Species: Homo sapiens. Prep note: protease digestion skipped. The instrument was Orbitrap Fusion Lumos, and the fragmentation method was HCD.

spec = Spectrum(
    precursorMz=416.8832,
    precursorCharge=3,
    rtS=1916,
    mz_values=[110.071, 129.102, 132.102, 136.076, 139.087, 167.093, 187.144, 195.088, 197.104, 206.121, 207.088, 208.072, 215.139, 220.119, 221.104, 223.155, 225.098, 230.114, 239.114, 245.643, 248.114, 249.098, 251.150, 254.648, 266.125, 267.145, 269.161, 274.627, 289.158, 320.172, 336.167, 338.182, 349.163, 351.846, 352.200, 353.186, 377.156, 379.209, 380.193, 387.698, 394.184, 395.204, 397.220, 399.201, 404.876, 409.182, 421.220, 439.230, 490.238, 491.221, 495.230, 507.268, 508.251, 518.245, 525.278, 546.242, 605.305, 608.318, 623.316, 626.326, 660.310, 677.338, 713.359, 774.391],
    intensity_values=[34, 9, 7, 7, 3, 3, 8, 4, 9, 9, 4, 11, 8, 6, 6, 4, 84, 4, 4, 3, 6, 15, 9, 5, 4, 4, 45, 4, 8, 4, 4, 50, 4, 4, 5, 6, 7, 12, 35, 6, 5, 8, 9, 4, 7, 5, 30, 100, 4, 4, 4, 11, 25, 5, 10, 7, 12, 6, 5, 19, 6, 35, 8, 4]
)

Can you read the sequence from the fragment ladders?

Precursor at m/z 416.8832 and 3+, hence neutral mass 1247.628 Da.

Start at 19.018 (water plus a proton) and follow the y series from the C-terminus:
y1 132.102: +113.084 = L/I
y2 269.161: +137.059 = H
y3 397.220: +128.059 = Q
y4 525.278: +128.058 = Q
y5 626.326: +101.048 = T
y6 713.359: +87.033 = S
Last y ion to MH+: 535.28 = an unassigned stretch

Reading from the N-terminal end, the b series starts at a proton (1.007):
b2 225.098: +224.091 = perhaps H + S (order unknown)
b3 338.182: +113.084 = L/I
b4 439.230: +101.048 = T
b6 623.316: +184.086 = perhaps P + S (order unknown)

Between the cleavages of b 439.230 and y 713.359, by the precursor mass: 97.05 = P

Putting the steps together: [224.091]LTPSTQQHL. This is not a full sequence. L is written for L/I.

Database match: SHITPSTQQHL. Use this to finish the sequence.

224.091 Da is SH, whose residues add up to 224.091.
The peptide's calculated mass is 1247.626 Da.

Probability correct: 0.99
Peak annotations:
H immonium 110.071
y1 132.102
internal IT-28 187.144
a2 197.104
b2-18 207.088
internal IT 215.139
b4^2+ 220.119
b2 225.098
internal TQ 230.114
y2-18 251.150
internal QH 266.125
y2 269.161
b3-18 320.172
b3 338.182
internal HIT 352.200
y3-18 379.209
y3-17 380.193
internal QQH 394.184
y3 397.220
b4-18 421.220
b4 439.230
internal TQQH 495.230
y4-18 507.268
y4-17 508.251
y4 525.278
b6-18 605.305
y5-18 608.318
b6 623.316
y5 626.326
y6 713.359